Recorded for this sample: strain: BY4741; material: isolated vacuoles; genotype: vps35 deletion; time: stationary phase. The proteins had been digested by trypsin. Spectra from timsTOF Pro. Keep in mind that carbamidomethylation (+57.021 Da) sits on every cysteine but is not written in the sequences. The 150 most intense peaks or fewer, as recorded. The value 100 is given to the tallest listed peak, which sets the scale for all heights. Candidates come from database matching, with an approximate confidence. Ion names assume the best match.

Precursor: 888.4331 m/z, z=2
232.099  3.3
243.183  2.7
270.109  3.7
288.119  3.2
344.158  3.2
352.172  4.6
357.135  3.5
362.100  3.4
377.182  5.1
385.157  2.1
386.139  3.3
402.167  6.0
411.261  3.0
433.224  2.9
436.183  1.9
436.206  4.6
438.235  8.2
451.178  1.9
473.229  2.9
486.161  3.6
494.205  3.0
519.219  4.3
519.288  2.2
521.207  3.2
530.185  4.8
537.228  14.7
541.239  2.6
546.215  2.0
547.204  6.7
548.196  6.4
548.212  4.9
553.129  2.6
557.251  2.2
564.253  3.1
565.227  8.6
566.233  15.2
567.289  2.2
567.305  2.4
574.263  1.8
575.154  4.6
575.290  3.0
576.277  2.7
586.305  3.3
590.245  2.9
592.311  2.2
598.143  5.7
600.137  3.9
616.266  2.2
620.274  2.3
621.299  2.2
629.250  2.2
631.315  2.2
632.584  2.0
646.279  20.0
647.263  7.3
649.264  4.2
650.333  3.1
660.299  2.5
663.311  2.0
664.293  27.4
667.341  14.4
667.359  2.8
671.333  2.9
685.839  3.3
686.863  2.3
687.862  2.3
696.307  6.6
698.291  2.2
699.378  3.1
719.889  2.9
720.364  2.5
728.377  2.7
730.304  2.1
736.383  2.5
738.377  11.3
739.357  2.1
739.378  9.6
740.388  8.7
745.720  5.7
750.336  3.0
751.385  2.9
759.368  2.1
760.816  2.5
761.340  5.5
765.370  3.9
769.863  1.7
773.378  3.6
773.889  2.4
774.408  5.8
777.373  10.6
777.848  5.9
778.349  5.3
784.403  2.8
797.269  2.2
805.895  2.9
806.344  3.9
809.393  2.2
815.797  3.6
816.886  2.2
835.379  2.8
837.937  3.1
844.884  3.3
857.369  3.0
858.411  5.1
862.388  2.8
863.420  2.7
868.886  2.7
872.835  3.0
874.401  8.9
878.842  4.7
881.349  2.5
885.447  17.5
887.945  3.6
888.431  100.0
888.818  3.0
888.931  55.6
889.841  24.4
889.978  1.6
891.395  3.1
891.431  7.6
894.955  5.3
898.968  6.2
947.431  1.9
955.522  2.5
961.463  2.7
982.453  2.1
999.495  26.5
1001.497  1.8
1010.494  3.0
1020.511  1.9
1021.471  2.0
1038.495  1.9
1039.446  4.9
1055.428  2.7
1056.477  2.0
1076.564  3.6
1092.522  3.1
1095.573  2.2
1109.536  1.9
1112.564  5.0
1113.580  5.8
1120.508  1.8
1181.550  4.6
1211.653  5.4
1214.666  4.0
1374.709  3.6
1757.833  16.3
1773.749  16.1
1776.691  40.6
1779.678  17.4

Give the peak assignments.
438.235,y3
667.341,y5
738.377,y6
885.447,y7
999.495,y8
1112.564,y9
1211.653,y10
1374.709,y11
687.862,y11 2+
288.119,b3
402.167,b4
565.227,b5
664.293,b6
777.373,b7
891.431,b8
1038.495,b9
1109.536,b10
720.364,y6-H2O
982.453,y8-NH3
270.109,b3-H2O
548.196,b5-NH3
646.279,b6-H2O
647.263,b6-NH3
759.368,b7-H2O
874.401,b8-NH3
1021.471,b9-NH3
537.228,a5
1010.494,a9
888.431,precursor 2+
377.182,internal NYV
739.378,y6 13C
740.388,y6 13C2
888.931,precursor 2+ 13C

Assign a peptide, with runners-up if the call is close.
#1 TEGNYVLNFATQQYK	0.99

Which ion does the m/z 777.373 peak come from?
m/z: 777.373 | Ion: b7 | Description: the first 7 residues (TEGNYVL), charge 1+